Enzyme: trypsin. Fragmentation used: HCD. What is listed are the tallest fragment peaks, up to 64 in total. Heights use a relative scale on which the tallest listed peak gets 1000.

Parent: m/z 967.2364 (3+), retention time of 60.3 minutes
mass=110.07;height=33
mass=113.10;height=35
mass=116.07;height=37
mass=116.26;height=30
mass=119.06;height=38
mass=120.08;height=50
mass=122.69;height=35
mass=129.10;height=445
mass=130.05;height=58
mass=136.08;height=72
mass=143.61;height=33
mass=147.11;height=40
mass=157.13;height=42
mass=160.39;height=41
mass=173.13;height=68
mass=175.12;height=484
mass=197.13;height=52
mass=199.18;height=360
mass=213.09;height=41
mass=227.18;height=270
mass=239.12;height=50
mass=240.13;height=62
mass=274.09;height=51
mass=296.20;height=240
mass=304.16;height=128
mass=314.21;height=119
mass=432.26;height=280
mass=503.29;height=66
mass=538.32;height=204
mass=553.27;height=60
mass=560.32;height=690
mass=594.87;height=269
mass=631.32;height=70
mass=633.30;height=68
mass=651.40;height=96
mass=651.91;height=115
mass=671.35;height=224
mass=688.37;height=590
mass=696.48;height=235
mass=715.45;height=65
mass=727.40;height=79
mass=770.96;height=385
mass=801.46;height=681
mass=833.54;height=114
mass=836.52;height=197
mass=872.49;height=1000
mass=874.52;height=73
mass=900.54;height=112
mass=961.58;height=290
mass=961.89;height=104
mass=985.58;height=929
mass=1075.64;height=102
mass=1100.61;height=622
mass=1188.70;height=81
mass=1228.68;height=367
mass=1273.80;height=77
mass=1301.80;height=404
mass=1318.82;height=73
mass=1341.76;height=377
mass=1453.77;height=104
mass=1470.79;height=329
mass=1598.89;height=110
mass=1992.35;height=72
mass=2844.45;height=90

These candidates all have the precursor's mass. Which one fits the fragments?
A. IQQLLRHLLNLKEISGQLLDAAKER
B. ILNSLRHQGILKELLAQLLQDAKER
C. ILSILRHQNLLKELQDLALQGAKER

ILSILRHQNLLKELQDLALQGAKER, listed as C. Looking at matched b and y ions, we get 6 for A, 7 for B and 28 for C.

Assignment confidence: 99%
Labelled peaks: 175.12 -> y(1), 304.16 -> y(2), 432.26 -> y(3), 503.29 -> y(4), 560.32 -> y(5), 688.37 -> y(6), 801.46 -> y(7), 872.49 -> y(8), 985.58 -> y(9), 1100.61 -> y(10), 1228.68 -> y(11), 1341.76 -> y(12), 1470.79 -> y(13), 1598.89 -> y(14), 227.18 -> b(2), 314.21 -> b(3), 696.48 -> b(6), 833.54 -> b(7), 961.58 -> b(8), 1075.64 -> b(9), 538.32 -> b(9)++, 1188.70 -> b(10), 594.87 -> b(10)++, 1301.80 -> b(11), 651.40 -> b(11)++, 715.45 -> b(12)++, 836.52 -> b(14)++, 900.54 -> b(15)++, 671.35 -> y(6)-NH3, 1453.77 -> y(13)-NH3, 727.40 -> y(13)-NH3++, 296.20 -> b(3)-H2O, 770.96 -> b(13)-H2O++, 199.18 -> a(2), 1273.80 -> a(11), 110.07 -> imm(H)